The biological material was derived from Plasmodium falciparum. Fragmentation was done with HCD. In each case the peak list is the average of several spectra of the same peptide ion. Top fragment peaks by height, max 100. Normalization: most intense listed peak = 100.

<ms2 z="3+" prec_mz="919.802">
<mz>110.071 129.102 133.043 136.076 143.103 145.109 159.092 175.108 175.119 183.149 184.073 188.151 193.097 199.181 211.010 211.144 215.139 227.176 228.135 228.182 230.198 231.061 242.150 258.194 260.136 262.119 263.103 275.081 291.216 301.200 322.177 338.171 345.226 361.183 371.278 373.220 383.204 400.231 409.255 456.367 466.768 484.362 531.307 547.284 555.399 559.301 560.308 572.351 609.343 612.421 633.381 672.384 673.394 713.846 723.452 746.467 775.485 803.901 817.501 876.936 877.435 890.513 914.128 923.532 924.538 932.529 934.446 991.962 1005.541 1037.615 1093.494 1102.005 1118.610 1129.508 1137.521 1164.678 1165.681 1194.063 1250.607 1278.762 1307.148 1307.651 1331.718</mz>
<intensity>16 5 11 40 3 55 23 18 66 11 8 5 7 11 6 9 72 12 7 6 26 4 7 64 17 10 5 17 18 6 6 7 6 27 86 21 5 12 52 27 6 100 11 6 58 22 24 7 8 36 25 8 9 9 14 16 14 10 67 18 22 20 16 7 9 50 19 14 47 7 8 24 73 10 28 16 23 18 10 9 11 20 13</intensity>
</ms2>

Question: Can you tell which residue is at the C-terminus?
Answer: Arginine, R.

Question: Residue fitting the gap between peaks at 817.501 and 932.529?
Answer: The two peaks differ by 115.028; this matches aspartate (D), residue mass 115.027.

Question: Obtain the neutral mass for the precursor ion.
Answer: The calculation (m/z − 1.00728) × 3 returns 2756.384 Da.

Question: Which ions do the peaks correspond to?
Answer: 133.043 [imm C(cam)] | 136.076 [imm Y] | 145.109 [cleaved tag] | 159.092 [imm W] | 175.119 [y1] | 199.181 [internal-LL-CO] | 227.176 [internal-LL] | 230.198 [a1] | 231.061 [internal-DD] | 242.150 [internal-LAG] | 258.194 [b1] | 262.119 [internal-FN] | 263.103 [internal-DF] | 275.081 [internal-NC(+57.02)] | 361.183 [y3] | 371.278 [b2] | 409.255 [y6 2+] | 456.367 [a3] | 466.768 [y7 2+] | 484.362 [b3] | 555.399 [b4] | 572.351 [internal-DALK(+144.10)] | 609.343 [y9 2+] | 612.421 [b5] | 633.381 [y4] | 746.467 [y5] | 775.485 [b6] | 817.501 [y6] | 876.936 [y13 2+] | 877.435 [y13 2+ isotope] | 890.513 [b7] | 914.128 [parent-NH3 3+] | 932.529 [y7] | 934.446 [y14 2+] | 991.962 [y15 2+] | 1005.541 [b8] | 1093.494 [y17-NH3 2+] | 1102.005 [y17 2+] | 1118.610 [y8] | 1137.521 [y18 2+] | 1194.063 [y19 2+] | 1250.607 [y20 2+] | 1331.718 [y10]

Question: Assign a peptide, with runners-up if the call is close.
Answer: {"(+144.10)-LLLAGYDDFNC(+57.02)NVWDALK(+144.10)ADR": "very high, 99%"}

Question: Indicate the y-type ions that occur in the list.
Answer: y1, y3, y4, y5, y6, y7, y8, y9, y10, y13, y14, y15, y17, y18, y19 and y20.

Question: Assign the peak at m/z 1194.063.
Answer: That peak, m/z 1194.063, is y19 2+: the last 19 residues (LAGYDDFNCNVWDALKADR), charge 2+.

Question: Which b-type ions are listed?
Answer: b1, b2, b3, b4, b5, b6, b7 and b8.